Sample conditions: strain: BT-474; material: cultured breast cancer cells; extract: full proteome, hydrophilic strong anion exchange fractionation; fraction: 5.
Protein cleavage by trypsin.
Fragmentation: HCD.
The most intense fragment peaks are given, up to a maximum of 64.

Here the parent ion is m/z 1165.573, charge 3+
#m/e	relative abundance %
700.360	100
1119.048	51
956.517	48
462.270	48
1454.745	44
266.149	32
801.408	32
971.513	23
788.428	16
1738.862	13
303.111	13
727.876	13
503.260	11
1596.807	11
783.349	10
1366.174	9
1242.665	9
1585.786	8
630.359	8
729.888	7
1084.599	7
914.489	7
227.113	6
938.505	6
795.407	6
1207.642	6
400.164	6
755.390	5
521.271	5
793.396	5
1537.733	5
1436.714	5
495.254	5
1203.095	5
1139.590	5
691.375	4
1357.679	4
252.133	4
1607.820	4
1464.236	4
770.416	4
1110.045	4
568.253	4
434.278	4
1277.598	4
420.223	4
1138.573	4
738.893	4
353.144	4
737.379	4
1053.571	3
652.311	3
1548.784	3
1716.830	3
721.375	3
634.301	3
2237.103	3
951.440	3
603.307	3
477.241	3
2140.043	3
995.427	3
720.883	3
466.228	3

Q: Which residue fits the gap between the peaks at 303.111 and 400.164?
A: It works out to 97.053, which fits proline (P) (residue mass 97.053).

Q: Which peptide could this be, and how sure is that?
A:
* [Carbamyl]-GAMPPAPVPAGTPAPPGPATMMPDGTLGLTPPTTER, confident

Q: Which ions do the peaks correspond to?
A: internal PPG at 252.133, internal PPA at 266.149, b3 at 303.111, b4 at 400.164, internal PAPPG at 420.223, internal PPAPV at 462.270, internal PAGTPA at 495.254, internal PPGPAT at 521.271, b6 at 568.253, y5 at 603.307, y6 at 700.360, y14++ at 727.876, y15++ at 793.396, y7 at 801.408, y8 at 914.489, y9 at 971.513, y10 at 1084.599, y22-H2O++ at 1110.045, y22++ at 1119.048, y24++ at 1203.095, y12 at 1242.665, y28++ at 1366.174, y14 at 1454.745, y30++ at 1464.236, y15 at 1585.786, y33++ at 1596.807, y16 at 1716.830, y21 at 2140.043, y22 at 2237.103